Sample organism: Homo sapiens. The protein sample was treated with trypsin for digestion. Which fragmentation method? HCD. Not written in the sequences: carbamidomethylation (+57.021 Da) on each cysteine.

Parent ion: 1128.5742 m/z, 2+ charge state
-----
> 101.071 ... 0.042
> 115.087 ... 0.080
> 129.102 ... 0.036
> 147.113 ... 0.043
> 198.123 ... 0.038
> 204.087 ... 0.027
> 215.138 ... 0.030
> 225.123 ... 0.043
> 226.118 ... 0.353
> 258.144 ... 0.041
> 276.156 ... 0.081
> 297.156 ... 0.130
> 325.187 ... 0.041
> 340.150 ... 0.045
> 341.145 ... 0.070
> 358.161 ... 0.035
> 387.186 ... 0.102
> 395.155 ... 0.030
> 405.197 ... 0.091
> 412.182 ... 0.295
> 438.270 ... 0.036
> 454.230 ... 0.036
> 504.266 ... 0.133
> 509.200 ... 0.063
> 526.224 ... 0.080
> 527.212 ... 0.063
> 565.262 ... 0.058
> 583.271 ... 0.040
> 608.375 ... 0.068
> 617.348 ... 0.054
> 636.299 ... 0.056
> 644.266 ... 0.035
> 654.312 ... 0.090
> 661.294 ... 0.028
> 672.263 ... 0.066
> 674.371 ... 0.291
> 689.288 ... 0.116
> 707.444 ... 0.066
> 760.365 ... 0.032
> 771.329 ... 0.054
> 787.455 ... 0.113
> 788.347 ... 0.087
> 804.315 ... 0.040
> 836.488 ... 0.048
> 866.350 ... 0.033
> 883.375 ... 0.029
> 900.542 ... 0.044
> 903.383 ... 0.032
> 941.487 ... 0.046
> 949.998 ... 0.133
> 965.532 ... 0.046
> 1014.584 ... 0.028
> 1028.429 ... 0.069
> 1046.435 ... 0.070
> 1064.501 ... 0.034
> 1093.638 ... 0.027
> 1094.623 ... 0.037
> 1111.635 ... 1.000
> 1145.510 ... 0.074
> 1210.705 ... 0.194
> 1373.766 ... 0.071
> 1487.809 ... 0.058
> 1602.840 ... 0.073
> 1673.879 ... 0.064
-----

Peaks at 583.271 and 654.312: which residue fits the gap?
The observed gap, 71.041, agrees with the residue mass of alanine (A), 71.037.

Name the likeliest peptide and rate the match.
ELDPQADNYVPNLLGLVEEK
Estimated probability: 0.99
Other possibilities: n/a

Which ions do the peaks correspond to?
y_10 at 1111.635, internal PQ at 226.118, internal DPQA at 412.182, y_6 at 674.371, y_11 at 1210.705, y_17(2+) at 949.998, y_4 at 504.266, internal PQA at 297.156, internal PQADNY at 689.288, y_7 at 787.455, y_3-18 at 387.186, y_3 at 405.197, b_6 at 654.312, y_2 at 276.156, internal PQADN at 526.224, b_10 at 1145.510, y_14 at 1602.840, y_12 at 1373.766, internal DPQ at 341.145, b_9 at 1046.435, b_9-18 at 1028.429, internal PNLLGL at 608.375, y_15 at 1673.879, b_5-18 at 565.262, y_13 at 1487.809, b_6-18 at 636.299, y_5 at 617.348, y_17-17(2+) at 941.487, b_3-18 at 340.150, y_8 at 900.542, y_1 at 147.113, b_2-18 at 225.123, imm(Q) at 101.071, y_2-18 at 258.144, internal PNL at 325.187, b_5 at 583.271, internal PQ-28 at 198.123, y_1-18 at 129.102, internal LDPQ at 454.230, internal PNLL at 438.270, b_3 at 358.161, b_8-17 at 866.350, a_2 at 215.138, b_8 at 883.375, y_9 at 1014.584

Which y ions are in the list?
y1, y2, y3, y4, y5, y6, y7, y8, y9, y10, y11, y12, y13, y14, y15 and y17.

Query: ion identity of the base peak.
m/z 1111.635 is identified as y_10, representing the last 10 residues (PNLLGLVEEK), charge 1+.

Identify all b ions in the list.
b3, b5, b6, b8, b9 and b10.